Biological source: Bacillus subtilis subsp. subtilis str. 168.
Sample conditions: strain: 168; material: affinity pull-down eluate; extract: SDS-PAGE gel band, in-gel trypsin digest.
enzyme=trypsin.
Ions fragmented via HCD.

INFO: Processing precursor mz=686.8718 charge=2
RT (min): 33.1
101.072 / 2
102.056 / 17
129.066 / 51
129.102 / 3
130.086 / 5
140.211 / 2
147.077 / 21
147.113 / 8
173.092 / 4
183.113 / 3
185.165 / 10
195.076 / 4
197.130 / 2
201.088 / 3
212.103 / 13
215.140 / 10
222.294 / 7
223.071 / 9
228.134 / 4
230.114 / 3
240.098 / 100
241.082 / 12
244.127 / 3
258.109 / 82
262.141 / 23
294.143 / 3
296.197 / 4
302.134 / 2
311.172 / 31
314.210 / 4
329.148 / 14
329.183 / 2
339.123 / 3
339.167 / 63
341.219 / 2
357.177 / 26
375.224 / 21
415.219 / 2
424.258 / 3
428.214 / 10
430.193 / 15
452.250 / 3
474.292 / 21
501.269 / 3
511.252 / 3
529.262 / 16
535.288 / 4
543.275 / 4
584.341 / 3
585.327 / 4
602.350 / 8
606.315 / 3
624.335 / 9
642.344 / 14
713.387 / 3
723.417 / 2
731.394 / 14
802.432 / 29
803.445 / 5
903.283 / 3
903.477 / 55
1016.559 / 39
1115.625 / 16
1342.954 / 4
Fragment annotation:
mz,ion
240.098,b2-H2O
258.109,b2
339.167,b3-H2O
903.477,y8
1016.559,y9
802.432,y7
357.177,b3
262.141,y2
375.224,y3
474.292,y4
102.056,a1
1115.625,y10
430.193,TAEQ internal
642.344,b6
329.148,AEQ internal
731.394,y6
241.082,b2-NH3
215.140,LT internal
428.214,AEQV internal
624.335,b6-H2O
147.113,y1
602.350,y5
130.086,y1-NH3
228.134,QV internal
585.327,y5-NH3
173.092,TA internal
129.102,y1-H2O
230.114,a2
244.127,y2-H2O
713.387,y6-H2O
201.088,AE internal
584.341,y5-H2O
197.130,LT-H2O internal
302.134,TAE internal
101.072,Q immonium
415.219,LTAE internal
341.219,QVL internal
329.183,a3
Assignment: EQVLTAEQVIDK, probability 99%
Modifications: none
Theoretical neutral mass: 1371.7246 Da
Precursor mass error: +3.3 ppm
Backbone bonds with an ion: 10 of 11
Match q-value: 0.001
Source protein: GTP pyrophosphokinase (relA, O54408)
Measured neutral mass: 1371.729 Da
Peptide ends: one end was not made by the enzyme
Order not shown by the fragments: E1-Q2